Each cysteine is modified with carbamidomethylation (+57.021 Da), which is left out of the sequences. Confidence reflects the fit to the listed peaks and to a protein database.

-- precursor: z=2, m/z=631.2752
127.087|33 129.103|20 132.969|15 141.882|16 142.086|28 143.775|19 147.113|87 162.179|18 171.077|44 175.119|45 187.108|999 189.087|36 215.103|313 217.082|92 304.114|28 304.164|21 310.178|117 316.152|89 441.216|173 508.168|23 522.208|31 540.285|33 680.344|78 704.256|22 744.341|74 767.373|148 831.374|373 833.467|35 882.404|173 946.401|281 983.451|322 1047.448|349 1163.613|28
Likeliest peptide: DVTDSGM[Oxidation]VMYK
Confidence: 99%
Alternative assignments: none
Modifications: oxidation on M7
Elemental formula: C52H84N12O20S2
Precursor mass error: -0.6 ppm
Bond coverage: 8 of 10
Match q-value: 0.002
Source protein: Cell division cycle and apoptosis regulator protein 1-like (LOC113500549, A0A7E5W9M1)
Species: Trichoplusia ni
Observed mass: 1260.536 Da
Order not shown by the fragments: D1-V2, G6-M7
Peak labels:
127.087|33(?) 129.103|20(y1-H2O) 132.969|15(?) 141.882|16(?) 142.086|28(?) 143.775|19(?) 147.113|87(y1) 162.179|18(?) 171.077|44(?) 175.119|45(?) 187.108|999(a2) 189.087|36(int TD-CO) 215.103|313(b2) 217.082|92(int TD) 304.114|28(int TDS) 304.164|21(?) 310.178|117(y2) 316.152|89(b3) 441.216|173(y3) 508.168|23(?) 522.208|31(?) 540.285|33(y4) 680.344|78(y6-CH4SO) 704.256|22(b7-H2O) 744.341|74(y6) 767.373|148(y7-CH4SO) 831.374|373(y7) 833.467|35(?) 882.404|173(y8-CH4SO) 946.401|281(y8) 983.451|322(y9-CH4SO) 1047.448|349(y9) 1163.613|28(?)

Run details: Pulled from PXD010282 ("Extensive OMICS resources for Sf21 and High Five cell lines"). The study's record names Spodoptera frugiperda and Trichoplusia ni. Conditions of this sample: strain: High Five; material: cells; extract: tryptic peptides, high pH reversed-phase prefractionated; method: MaxQuant Andromeda peak list, HCD FTMS. The protease used was trypsin. Fragment m/z values are singly charged equivalents where a charge could be assigned, and as recorded otherwise.